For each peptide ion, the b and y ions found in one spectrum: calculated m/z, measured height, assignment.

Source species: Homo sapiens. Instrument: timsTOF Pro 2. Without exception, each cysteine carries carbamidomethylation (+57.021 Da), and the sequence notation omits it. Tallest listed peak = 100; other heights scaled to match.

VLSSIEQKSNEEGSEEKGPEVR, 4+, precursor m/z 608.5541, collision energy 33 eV
274.19	30	y2
500.28	45	y4
544.27	89	y10(2+)
557.30	77	y5
608.31	61	b11(2+)
673.32	74	y12(2+)
685.40	49	y6
730.34	99	y13(2+)
773.85	72	y14(2+)
809.38	60	b15(2+)
814.44	48	y7
837.90	100	y15(2+)
943.48	39	y8
966.45	45	y17(2+)
1014.99	60	b19(2+)
1087.54	35	y10
1216.58	55	y11

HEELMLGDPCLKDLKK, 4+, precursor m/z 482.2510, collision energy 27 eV
267.11	55	b2
388.29	34	y3
396.15	47	b3
452.77	42	y7(2+)
501.29	100	y8(2+)
503.32	49	y4
509.24	61	b4
587.32	27	y10(2+)
631.41	48	y5
640.28	36	b5
643.86	31	y11(2+)
904.53	30	y7
1001.58	29	y8

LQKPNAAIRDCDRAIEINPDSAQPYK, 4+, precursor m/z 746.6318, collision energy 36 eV
242.15	60	b2
370.24	77	b3
407.23	64	y3
453.22	100	y8(2+)
535.29	59	y4
693.36	52	y6
905.44	42	y8
1040.04	82	b18(2+)
1225.12	47	b22(2+)

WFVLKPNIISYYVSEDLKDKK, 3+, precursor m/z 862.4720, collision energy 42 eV
334.15	46	b2
390.23	38	y3
433.22	5	b3
499.79	40	b8(2+)
518.33	65	y4
631.41	35	y5
674.40	73	b5
681.38	14	b11(2+)
694.36	38	y11(2+)
737.87	30	y12(2+)
746.44	35	y6
762.92	39	b12(2+)
812.45	100	b13(2+)
907.98	24	y15(2+)
956.51	37	y16(2+)
962.52	40	y8
978.00	40	b16(2+)
998.58	35	b8
1020.55	30	y17(2+)
1061.58	31	y9
1077.10	53	y18(2+)
1126.63	45	y19(2+)
1156.10	35	b19(2+)
1198.70	38	b10
1224.65	29	y10
1524.82	13	b12

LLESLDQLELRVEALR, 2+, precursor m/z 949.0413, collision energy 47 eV
356.22	49	b3
359.24	43	y3
587.35	36	y5
743.45	100	y6
856.54	59	y7
1041.55	34	b9
1098.66	37	y9
1310.73	26	b11

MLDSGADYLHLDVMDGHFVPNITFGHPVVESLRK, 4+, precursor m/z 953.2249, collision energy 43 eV
360.16	49	b3
464.28	72	y8(2+)
561.32	58	y10(2+)
634.86	100	y11(2+)
690.28	44	b7
830.51	41	y7
847.47	95	y15(2+)
897.01	37	y16(2+)
927.56	79	y8
935.91	86	b17(2+)
966.42	14	b9
970.54	46	y17(2+)
1009.44	47	b18(2+)
1058.98	35	b19(2+)
1067.58	44	y19(2+)
1103.48	26	b10
1190.62	59	y21(2+)
1221.07	32	b22(2+)
1354.20	35	y24(2+)

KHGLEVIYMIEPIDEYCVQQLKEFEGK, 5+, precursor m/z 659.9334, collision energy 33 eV
389.23	100	b7(2+)
470.77	55	b8(2+)
480.25	64	y4
536.29	62	b9(2+)
553.80	61	y9(2+)
565.31	76	b5
592.83	73	b10(2+)
603.33	71	y10(2+)
609.29	36	y5
657.35	88	b11(2+)
664.38	59	b6
683.35	55	y11(2+)
737.38	24	y6
762.42	66	b13(2+)
764.88	49	y12(2+)
777.46	40	b7
829.40	50	y13(2+)
850.47	40	y7
886.91	76	y14(2+)
940.53	40	b8
978.53	58	y8
991.98	49	y16(2+)
1071.57	47	b9
1106.58	55	y9
1184.65	57	b10
1313.69	45	b11
1365.68	8	y11

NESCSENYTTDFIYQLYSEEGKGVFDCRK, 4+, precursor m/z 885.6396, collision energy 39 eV
244.09	40	b2
331.12	34	b3
463.24	49	y3
491.16	8	b4
578.19	61	b5
578.27	63	y4
598.30	73	y10(2+)
706.34	59	y12(2+)
707.23	30	b6
725.34	39	y5
787.87	54	y13(2+)
821.27	17	b7
844.41	100	y14(2+)
881.43	56	y7
908.44	90	y15(2+)
984.34	29	b8
989.97	50	y16(2+)
1046.51	91	y17(2+)
1085.38	42	b9
1120.05	57	y18(2+)
1177.56	48	y19(2+)
1186.43	37	b10
1228.08	79	y20(2+)
1278.61	51	y21(2+)
1301.46	32	b11
1360.14	32	y22(2+)
1411.66	29	y12
1417.16	30	y23(2+)
1448.53	41	b12
1481.64	17	b25(2+)
1481.68	20	y24(2+)
1525.20	59	y25(2+)

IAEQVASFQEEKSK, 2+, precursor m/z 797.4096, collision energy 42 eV
442.23	100	b4
541.30	57	b5
612.34	52	b6
895.45	48	y7
982.48	79	y8
1053.52	31	y9
1152.59	78	y10
1409.69	23	y12

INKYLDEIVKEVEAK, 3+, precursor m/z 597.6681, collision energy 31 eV
446.26	64	y4
458.28	26	y8(2+)
519.29	48	b4
575.30	31	y5
636.86	14	y11(2+)
703.40	42	y6
718.39	100	y12(2+)
722.91	69	b12(2+)
747.40	39	b6
782.44	97	y13(2+)
802.47	19	y7
822.95	56	b14(2+)
839.46	43	y14(2+)
876.45	33	b7
989.53	16	b8
1044.59	31	y9
1088.60	26	b9

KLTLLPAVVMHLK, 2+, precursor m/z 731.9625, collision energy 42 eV
343.23	34	b3
397.26	39	y3
456.32	77	b4
528.30	46	y4
569.40	25	b5
627.36	30	y5
737.49	33	b7
836.56	92	b8
894.52	100	y8
935.63	42	b9
1007.61	24	y9
1066.67	6	b10
1203.73	6	b11
1221.74	26	y11
1334.82	18	y12

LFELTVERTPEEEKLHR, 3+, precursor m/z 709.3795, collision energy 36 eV
261.16	52	b2
312.18	41	y2
390.20	66	b3
406.22	36	y6(2+)
503.29	30	b4
553.36	32	y4
604.33	35	b5
647.85	24	y10(2+)
682.40	14	y5
703.40	50	b6
712.37	31	y11(2+)
761.90	46	y12(2+)
811.44	29	y6
812.43	100	y13(2+)
832.45	25	b7
868.97	60	y14(2+)
933.49	67	y15(2+)
940.48	5	y7
976.51	61	b16(2+)
988.55	17	b8
1007.02	51	y16(2+)
1037.54	36	y8
1089.59	13	b9
1138.59	39	y9
1573.77	29	b13

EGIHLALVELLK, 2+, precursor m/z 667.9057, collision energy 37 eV
437.21	100	b4
502.32	56	y4
550.30	77	b5
621.34	51	b6
734.42	37	b7
785.51	40	y7
833.49	47	b8
898.60	50	y8
962.53	54	b9
1035.66	9	y9